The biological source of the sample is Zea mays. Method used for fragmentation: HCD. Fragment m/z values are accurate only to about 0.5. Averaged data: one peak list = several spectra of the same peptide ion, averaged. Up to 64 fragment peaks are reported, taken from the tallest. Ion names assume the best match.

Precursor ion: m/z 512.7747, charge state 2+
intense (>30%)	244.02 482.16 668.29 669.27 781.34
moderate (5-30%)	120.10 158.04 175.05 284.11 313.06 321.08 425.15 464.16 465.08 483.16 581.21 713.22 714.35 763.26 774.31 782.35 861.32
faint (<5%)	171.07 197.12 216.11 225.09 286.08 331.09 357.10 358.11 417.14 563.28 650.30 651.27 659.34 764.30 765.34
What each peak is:
668.29 → y6
781.34 → y7
244.02 → b3
482.16 → y4
669.27 → y6 isotope
581.21 → y5
782.35 → y7 isotope
175.05 → y1
483.16 → y4 isotope
464.16 → y4-H2O
425.15 → y3
321.08 → y2-NH3
763.26 → y7-H2O
158.04 → y1-NH3
357.10 → b4
651.27 → y6-NH3
650.30 → y6-H2O
216.11 → a3
659.34 → a8
563.28 → y5-H2O
Proposed sequence: SGVISVGSYR
P(correct): 0.99
Next best: nothing close
PTMs: none | Elemental formula: C44H73N13O15 | Theoretical neutral mass: 1023.5349 Da